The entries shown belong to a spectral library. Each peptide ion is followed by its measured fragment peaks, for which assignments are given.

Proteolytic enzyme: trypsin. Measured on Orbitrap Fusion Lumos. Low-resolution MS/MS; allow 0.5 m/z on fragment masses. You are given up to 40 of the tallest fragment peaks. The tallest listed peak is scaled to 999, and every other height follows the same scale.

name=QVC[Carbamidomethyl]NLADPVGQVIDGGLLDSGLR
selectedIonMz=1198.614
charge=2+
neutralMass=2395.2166
m/z | интенсивность | отнесение
133.18 | 163 | 
171.22 | 198 | 
175.16 | 196 | y1
183.15 | 218 | 
200.14 | 228 | a2
228.24 | 234 | b2
275.11 | 406 | 
300.15 | 158 | 
343.11 | 207 | 
371.12 | 460 | b3-NH3
388.21 | 551 | b3
394.26 | 171 | 
414.23 | 302 | y4-H2O
432.27 | 809 | y4
457.18 | 282 | 
459.19 | 199 | 
481.20 | 153 | 
484.13 | 178 | b4-H2O
485.16 | 524 | b4-NH3
547.34 | 210 | y5
557.21 | 228 | 
570.19 | 246 | 
574.19 | 313 | 
587.30 | 184 | a5
597.45 | 333 | 
598.24 | 850 | b5-NH3
615.32 | 254 | b5
660.28 | 208 | y6
669.32 | 316 | b6-NH3
783.37 | 460 | b7-H2O
784.36 | 150 | 
798.50 | 195 | y16++
801.30 | 228 | b7
887.43 | 999 | y9
997.47 | 152 | b9
1002.51 | 451 | y10
1115.57 | 422 | y11
1214.65 | 234 | y12
1399.65 | 198 | y14
1595.74 | 429 | y16
ID confidence: 0.99

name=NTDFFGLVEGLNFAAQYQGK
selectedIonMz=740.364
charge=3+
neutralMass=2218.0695
m/z | интенсивность | отнесение
120.10 | 889 | immonium F
143.16 | 311 | 
171.12 | 241 | 
188.14 | 286 | a2
200.12 | 180 | 
204.20 | 515 | y2
216.14 | 619 | b2
217.21 | 150 | 
229.17 | 162 | 
234.14 | 188 | 
262.11 | 152 | 
286.18 | 150 | 
314.18 | 224 | y3-H2O or b3-NH3
315.23 | 237 | y3-NH3
318.24 | 147 | 
331.13 | 272 | b3
332.19 | 432 | y3
333.26 | 175 | 
401.22 | 235 | 
478.20 | 222 | b4
495.27 | 684 | y4
496.27 | 199 | y4 isotope
580.28 | 162 | 
606.32 | 230 | y5-NH3
623.32 | 365 | y5
682.28 | 163 | b6
694.29 | 999 | y6
695.31 | 512 | y6 isotope
765.36 | 961 | y7
766.31 | 421 | y7 isotope
777.34 | 223 | b7-H2O
778.33 | 317 | b7-NH3
795.35 | 301 | b7
796.39 | 171 | b7 isotope
877.40 | 160 | b8-NH3
894.39 | 163 | b8
912.41 | 436 | y8
913.36 | 261 | y8 isotope
1026.45 | 385 | y9
1027.42 | 344 | 
ID confidence: 0.99